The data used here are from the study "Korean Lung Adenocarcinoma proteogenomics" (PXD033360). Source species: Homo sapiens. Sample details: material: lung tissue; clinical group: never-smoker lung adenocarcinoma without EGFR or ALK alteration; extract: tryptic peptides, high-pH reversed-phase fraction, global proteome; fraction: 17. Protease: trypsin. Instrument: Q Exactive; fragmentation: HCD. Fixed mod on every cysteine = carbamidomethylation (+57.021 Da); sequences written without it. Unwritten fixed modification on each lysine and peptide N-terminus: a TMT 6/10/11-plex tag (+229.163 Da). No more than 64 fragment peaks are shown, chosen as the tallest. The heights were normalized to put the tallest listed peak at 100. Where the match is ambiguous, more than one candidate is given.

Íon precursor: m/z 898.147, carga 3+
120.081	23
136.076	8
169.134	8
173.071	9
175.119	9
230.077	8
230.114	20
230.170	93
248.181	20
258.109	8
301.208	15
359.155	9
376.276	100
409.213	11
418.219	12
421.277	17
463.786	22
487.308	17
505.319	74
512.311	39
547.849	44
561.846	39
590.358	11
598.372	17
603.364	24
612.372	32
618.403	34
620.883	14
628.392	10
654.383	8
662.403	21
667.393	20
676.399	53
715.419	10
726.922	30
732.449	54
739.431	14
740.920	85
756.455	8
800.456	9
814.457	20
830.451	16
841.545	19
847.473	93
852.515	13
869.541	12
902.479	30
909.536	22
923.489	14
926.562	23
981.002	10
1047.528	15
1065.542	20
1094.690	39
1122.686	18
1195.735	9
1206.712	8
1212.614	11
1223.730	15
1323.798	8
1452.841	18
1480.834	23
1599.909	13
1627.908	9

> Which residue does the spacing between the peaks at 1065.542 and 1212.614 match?
Peak-to-peak difference 147.072; matches phenylalanine (F), residue mass 147.068.

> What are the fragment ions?
| m/z | ion |
|---|---|
| 376.276 | y1 |
| 505.319 | y2 |
| 618.403 | y3 |
| 732.449 | y4 |
| 847.473 | y5 |
| 1065.542 | y6 |
| 1212.614 | y7 |
| 756.455 | b4 |
| 869.541 | b5 |
| 926.562 | b6 |
| 463.786 | b6^2 |
| 512.311 | b7^2 |
| 1122.686 | b8 |
| 561.846 | b8^2 |
| 1223.730 | b9 |
| 612.372 | b9^2 |
| 676.399 | b10^2 |
| 1480.834 | b11 |
| 740.920 | b11^2 |
| 1627.908 | b12 |
| 814.457 | b12^2 |
| 923.489 | b13^2 |
| 981.002 | b14^2 |
| 487.308 | y2-H2O |
| 715.419 | y4-NH3 |
| 830.451 | y5-NH3 |
| 1047.528 | y6-H2O |
| 739.431 | b4-NH3 |
| 852.515 | b5-NH3 |
| 909.536 | b6-NH3 |
| 1206.712 | b9-NH3 |
| 603.364 | b9-H2O^2 |
| 667.393 | b10-H2O^2 |
| 841.545 | a5 |
| 1094.690 | a8 |
| 1195.735 | a9 |
| 1452.841 | a11 |
| 1599.909 | a12 |
| 230.077 | int. DN |
| 230.114 | int. TQ |
| 258.109 | int. EQ |
| 359.155 | int. TQE |
| 120.081 | Imm-F |
| 230.170 | whole tag |

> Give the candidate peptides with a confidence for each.
LREQLGPVTQEFW[Dioxidation]DNLEK
ID confidence: 0.90

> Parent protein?
Apolipoprotein A-I (APOA1, P02647), residues 84 to 101.

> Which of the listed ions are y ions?
y1, y2, y3, y4, y5, y6 and y7.

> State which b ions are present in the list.
b4, b5, b6, b7, b8, b9, b10, b11, b12, b13 and b14.